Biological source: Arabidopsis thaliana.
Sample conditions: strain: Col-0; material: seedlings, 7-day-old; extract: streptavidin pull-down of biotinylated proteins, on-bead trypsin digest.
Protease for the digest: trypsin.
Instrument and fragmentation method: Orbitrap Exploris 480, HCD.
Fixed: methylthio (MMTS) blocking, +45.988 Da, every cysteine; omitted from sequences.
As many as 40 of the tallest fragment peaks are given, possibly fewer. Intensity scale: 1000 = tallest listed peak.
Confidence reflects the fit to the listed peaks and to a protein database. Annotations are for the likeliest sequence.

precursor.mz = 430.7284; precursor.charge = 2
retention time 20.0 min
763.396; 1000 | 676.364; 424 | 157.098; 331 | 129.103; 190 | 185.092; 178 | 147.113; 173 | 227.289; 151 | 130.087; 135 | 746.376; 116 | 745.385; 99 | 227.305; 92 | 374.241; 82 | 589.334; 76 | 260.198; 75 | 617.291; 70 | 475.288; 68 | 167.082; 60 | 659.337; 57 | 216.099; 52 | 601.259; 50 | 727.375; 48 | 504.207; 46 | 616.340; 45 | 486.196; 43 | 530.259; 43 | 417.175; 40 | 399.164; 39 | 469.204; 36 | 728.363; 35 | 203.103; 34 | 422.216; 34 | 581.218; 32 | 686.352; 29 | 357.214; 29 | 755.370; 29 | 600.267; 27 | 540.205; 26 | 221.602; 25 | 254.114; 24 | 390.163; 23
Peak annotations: y1-H2O at 129.103 | y1-NH3 at 130.087 | y1 at 147.113 | a2 at 157.098 | b2-H2O at 167.082 | b2 at 185.092 | int. NT at 216.099 | b3-H2O at 254.114 | y2 at 260.198 | y3-NH3 at 357.214 | y3 at 374.241 | int. SSNT at 390.163 | int. SNTN at 417.175 | precursor-NH3++ at 422.216 | b5-H2O at 469.204 | y4 at 475.288 | y5 at 589.334 | b6 at 601.259 | y6-NH3 at 659.337 | y6 at 676.364 | y7-H2O at 745.385 | y7-NH3 at 746.376 | y7 at 763.396
Best match: PSSNTNLK (prob. 0.99)
Modifications: none
Bond coverage: 7 of 7
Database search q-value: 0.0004
Measured neutral mass: 859.442 Da
Residues the ladder does not order: none